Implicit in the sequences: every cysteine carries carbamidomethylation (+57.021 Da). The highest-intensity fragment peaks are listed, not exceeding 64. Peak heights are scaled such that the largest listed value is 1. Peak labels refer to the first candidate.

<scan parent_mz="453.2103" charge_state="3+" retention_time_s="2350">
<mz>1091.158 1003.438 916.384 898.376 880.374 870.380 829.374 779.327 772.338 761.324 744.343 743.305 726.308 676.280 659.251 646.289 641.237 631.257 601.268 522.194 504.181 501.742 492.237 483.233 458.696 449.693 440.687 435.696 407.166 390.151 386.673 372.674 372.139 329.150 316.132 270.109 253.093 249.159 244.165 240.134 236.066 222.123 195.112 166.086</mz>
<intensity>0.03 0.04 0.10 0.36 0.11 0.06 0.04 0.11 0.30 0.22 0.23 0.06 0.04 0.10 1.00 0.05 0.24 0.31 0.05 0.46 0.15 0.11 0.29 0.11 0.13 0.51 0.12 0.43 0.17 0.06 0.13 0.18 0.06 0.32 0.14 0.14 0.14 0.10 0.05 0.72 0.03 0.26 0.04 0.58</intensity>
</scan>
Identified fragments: 166.086 [y1+], 240.134 [b2-H2O+], 270.109 [PGD internal], 329.150 [y2+], 390.151 [HDH internal], 407.166 [PGDH internal], 449.693 [b8-H2O++], 458.696 [b8++], 522.194 [PGDHD internal], 646.289 [b6-H2O+], 659.251 [PGDHDH internal], 761.324 [b7-H2O+], 779.327 [b7+], 898.376 [b8-H2O+], 916.384 [b8+], 1003.438 [y8+]
Hits:
1. EKPGDHDHIYF [0.99]
Molecular formula: C62H84N16O19
Calculated monoisotopic mass: 1356.6099 Da
Precursor error: -0.6 ppm
Matched intensity: 56%
From protein: Hemopexin (hpxb, A0A1S3MVQ2)
Protein's organism: Salmo salar
Order not fixed by the main ion series: E1-P3, G4-D7

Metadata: The specimen is from Salmo salar. Conditions of this sample: material: blood plasma. The proteins had been digested by trypsin. The instrument in this experiment was Q Exactive.